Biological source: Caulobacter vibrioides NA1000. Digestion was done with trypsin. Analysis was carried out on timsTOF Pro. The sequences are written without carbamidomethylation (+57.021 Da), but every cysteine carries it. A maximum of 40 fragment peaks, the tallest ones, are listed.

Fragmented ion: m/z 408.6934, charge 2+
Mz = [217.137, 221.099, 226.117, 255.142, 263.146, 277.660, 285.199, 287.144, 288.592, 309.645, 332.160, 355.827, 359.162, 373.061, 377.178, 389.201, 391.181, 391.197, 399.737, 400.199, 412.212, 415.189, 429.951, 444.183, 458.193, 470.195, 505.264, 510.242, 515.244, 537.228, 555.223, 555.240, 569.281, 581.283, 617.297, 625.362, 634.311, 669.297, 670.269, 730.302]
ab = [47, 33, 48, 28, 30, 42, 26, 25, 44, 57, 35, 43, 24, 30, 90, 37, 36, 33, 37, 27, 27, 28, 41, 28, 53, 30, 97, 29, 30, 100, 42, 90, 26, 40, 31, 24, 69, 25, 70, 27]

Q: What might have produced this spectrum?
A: (-17.03)-QAEKDDK - fairly confident

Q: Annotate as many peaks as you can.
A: 359.162 = y3-H2O+, 505.264 = y4+, 537.228 = b5-H2O+, 555.240 = b5+, 634.311 = y5+, 670.269 = b6+

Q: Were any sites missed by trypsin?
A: Yes: after K4 (1 in all).

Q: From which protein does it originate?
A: 1-deoxy-D-xylulose-5-phosphate synthase (dxs, B8GXC4), residues 331 to 337.